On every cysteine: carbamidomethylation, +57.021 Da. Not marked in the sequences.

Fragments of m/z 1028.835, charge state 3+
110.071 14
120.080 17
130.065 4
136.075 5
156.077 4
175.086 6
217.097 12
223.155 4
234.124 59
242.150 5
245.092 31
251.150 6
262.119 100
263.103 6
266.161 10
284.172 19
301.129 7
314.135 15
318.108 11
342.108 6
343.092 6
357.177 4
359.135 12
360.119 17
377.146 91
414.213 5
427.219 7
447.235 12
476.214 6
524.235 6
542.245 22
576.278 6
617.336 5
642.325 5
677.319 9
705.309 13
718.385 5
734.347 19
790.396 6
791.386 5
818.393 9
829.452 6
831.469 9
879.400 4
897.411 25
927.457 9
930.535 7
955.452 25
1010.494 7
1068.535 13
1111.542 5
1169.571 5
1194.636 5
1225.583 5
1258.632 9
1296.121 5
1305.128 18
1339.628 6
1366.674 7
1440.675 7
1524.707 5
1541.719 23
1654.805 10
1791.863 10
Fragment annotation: 284.172 is y2 +HK, 447.235 is y3 +Y, 576.278 is y4 +E, 677.319 is y5 +T, 734.347 is y6 +G, 897.411 is y7 +Y, 1010.494 is y8 +I, 1111.542 is y9 +T, 1225.583 is y10 +N, 1339.628 is y11 +N, 1440.675 is y12 +T, 1541.719 is y13 +T, 1654.805 is y14 +I, 1791.863 is y15 +H, 1305.128 is y22^2+, 262.119 is b2 +NF, 377.146 is b3 +D, 476.214 is b4 +V, 266.161 is y2-H2O, 879.400 is y7-H2O, 1524.707 is y13-NH3, 1296.121 is y22-H2O^2+, 245.092 is b2-NH3, 359.135 is b3-H2O, 360.119 is b3-NH3, 234.124 is a2, 223.155 is internal-LH-CO, 251.150 is internal-LH, 263.103 is internal-FD, 301.129 is internal-YH, 314.135 is internal-PTD, 414.213 is internal-YLH, 427.219 is internal-PTDL, 542.245 is internal-PTDLD, 705.309 is internal-PTDLDY, 110.071 is H immonium, 120.080 is F immonium, 136.075 is Y immonium
Candidate: NFDVPTDLDYLHITTNNTIYGTEYHK (highly likely, 90%)
Modifications: none
Molecular formula: C139H202N34O46
Calculated monoisotopic mass: 3083.4512 Da
Share of listed intensity explained: 77%
Cleavages seen: 17 of 25
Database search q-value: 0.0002
Observed mass: 3083.483 Da

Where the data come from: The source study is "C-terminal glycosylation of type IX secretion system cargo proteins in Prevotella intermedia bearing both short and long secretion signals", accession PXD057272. The sample was obtained from Prevotella intermedia ATCC 25611 = DSM 20706. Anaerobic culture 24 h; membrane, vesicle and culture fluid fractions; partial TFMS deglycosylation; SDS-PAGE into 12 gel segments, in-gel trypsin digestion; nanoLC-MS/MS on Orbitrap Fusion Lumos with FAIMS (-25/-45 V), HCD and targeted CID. Experimental condition: strain: ATCC 25611; medium: brain-heart infusion and tryptic soy broth with hemin, vitamin K and cysteine; time: 24 h growth. Protease for the digest: trypsin. Analysis was carried out on Orbitrap Fusion Lumos.